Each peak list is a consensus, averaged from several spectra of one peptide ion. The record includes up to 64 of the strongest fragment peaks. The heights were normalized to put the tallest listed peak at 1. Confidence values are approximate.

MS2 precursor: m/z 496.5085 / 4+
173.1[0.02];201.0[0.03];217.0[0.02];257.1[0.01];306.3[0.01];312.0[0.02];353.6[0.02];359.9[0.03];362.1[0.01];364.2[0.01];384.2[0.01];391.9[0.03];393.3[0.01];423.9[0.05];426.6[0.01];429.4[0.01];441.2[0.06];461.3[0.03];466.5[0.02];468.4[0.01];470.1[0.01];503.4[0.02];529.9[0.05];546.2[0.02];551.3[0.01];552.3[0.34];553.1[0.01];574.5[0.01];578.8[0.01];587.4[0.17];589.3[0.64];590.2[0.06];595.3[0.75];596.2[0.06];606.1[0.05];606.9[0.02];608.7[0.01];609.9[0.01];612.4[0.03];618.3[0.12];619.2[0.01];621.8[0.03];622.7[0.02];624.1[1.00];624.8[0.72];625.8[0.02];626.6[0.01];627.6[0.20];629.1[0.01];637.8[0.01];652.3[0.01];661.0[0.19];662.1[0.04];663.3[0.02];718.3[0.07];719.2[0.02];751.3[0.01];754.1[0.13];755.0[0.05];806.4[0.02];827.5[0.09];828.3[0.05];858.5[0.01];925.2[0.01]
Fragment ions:
y6: 718.3
y6++: 359.9
y7++ +K: 423.9
y9++ +VL: 529.9
y10++ +D: 587.4
y10+++: 391.9
y11++ +F: 661.0
y12++ +W: 754.1
y13++ +F: 827.5
y13+++: 552.3
y14+++ +E: 595.3
y15+++ +S: 624.1
b2 +IS: 201.0
y15-H2O+++ or y15-NH3+++: 618.3
b10-H2O++ or b10-NH3++: 624.8
y6 isotope: 719.2
Proposed peptides:
#1 ISEFWFDVLKPHVQTH (99%)
Modified residues: none; Elemental formula: C95H135N23O24; Calculated monoisotopic mass: 1982.0050 Da; Intensity explained: 68%

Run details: Sample from Schizosaccharomyces pombe. MS2 fragmentation method: CID. Low-resolution MS/MS; allow 0.5 m/z on fragment masses.